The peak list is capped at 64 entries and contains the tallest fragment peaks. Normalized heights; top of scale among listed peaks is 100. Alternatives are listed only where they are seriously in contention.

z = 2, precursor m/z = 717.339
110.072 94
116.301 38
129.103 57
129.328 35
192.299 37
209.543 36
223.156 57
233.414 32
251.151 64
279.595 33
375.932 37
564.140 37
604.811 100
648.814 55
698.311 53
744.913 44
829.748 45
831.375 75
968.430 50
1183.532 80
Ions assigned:
y8+	831.375
y9+	968.430
y11+	1183.532
y12++	648.814
b2+	251.151
a2+	223.156
imm H	110.072
Peptide: HLNTHGAGAATC[Nethylmaleimide]R
Confidence: 0.90
Other possibilities: none in contention
Chemical formula: C58H92N22O19S
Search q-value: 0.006
Order not fixed by the main ion series: N3-T4, G6-R13

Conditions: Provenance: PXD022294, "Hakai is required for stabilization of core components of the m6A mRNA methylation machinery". The origin of the sample is Drosophila melanogaster. Experimental condition: strain: S2R+; material: cells; genotype: control knockdown (lacZ dsRNA). The protein sample was treated with trypsin for digestion. Spectra were acquired by HCD fragmentation; the instrument was Q Exactive Plus.